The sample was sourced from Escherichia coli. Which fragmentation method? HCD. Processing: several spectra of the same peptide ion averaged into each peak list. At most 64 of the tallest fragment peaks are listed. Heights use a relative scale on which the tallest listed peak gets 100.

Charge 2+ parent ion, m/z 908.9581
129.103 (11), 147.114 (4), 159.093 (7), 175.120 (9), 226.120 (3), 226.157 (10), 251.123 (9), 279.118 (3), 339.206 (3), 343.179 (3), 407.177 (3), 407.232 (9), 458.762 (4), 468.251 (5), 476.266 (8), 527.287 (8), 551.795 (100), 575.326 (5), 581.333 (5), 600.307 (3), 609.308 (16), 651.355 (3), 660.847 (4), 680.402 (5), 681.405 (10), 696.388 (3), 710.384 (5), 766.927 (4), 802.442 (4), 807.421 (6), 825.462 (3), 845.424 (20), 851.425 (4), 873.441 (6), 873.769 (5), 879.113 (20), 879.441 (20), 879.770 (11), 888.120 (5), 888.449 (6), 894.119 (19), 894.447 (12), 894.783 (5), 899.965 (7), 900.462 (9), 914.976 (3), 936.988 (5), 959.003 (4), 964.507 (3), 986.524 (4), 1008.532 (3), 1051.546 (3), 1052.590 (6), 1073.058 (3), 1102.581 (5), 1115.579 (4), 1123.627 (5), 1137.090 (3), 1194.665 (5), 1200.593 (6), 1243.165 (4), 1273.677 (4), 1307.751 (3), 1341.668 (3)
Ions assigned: {"y1": 175.120, "y4": 476.266, "y8²⁺": 458.762, "y10": 1102.581, "y10²⁺": 551.795, "y11²⁺": 609.308, "b3": 343.179, "b13": 1341.668, "y11-NH3": 1200.593, "a2": 129.103, "prec-H2O²⁺": 899.965, "immonium W": 159.093, "prec-H2O²⁺ isotope": 900.462}
Assignment: GVWASVN(+0.98)GEGQRVPGFR
Match confidence: 90%
Modified residues: deamidation on N7
Molecular formula: C80H121N25O24
Calculated monoisotopic mass: 1815.9016 Da
Matched intensity: 37%
Backbone bonds with an ion: 6 of 16
Organism: Escherichia coli
Residues the ladder does not order: G1-W3, A4-V6, G8-E9, G10-V13, P14-F16